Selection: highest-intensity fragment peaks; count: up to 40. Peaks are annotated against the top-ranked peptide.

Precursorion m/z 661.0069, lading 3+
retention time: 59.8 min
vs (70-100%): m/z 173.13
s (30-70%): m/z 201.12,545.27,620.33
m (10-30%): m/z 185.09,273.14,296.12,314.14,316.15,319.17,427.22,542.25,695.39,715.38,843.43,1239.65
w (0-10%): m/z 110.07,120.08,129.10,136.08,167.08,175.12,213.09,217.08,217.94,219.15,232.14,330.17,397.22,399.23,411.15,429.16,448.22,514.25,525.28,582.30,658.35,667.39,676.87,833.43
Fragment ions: y1 +R 175.12 | y2 +G 232.14 | y3 +S 319.17 | y4 +E 448.22 | y5 +P 545.27 | y5++ 273.14 | y6 +L 658.35 | y7 +G 715.38 | y8 +Q 843.43 | y11 +PGK(+114.04) 1239.65 | y11++ 620.33 | y12++ +L 676.87 | y15++ +PSE 833.43 | b2 +SL 201.12 | b3 +D 316.15 | a2 173.13 | int PS-H2O 167.08 | int PS 185.09 | int DP 213.09 | int SE 217.08 | int PSE-H2O 296.12 | int PSE 314.14 | int SEL 330.17 | int PGK(+114.04) 397.22 | int PSEL 427.22 | int DPSE 429.16 | int PGK(+114.04)Q 525.28 | int PGK(+114.04)QG 582.30 | int PGK(+114.04)QGL 695.39
Best candidate: SLDPSELPGK(+114.04)QGLPESGR
How sure: 0.99
Mods: a diglycine remnant of ubiquitin on K10; Precursor mass error: +3.9 ppm; Intensity explained: 88%; Bond coverage: 12 of 17; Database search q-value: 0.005; Protein's organism: Homo sapiens; Order not fixed by the main ion series: S1-L2, P4-E6, P8-K10

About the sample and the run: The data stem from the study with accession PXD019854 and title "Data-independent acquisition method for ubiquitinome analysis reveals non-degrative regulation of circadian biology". Sample species: Homo sapiens. Recorded for this sample: strain: U2OS; material: cells; treatment: MG132 (proteasome inhibitor); dose: 10 µM; time: 4 h; medium: DMEM with 10% fetal bovine serum; extract: diGly (K-ε-GG) antibody enrichment; fraction: pool P1. The enzyme used for digestion was trypsin. Measured on Q Exactive (HCD).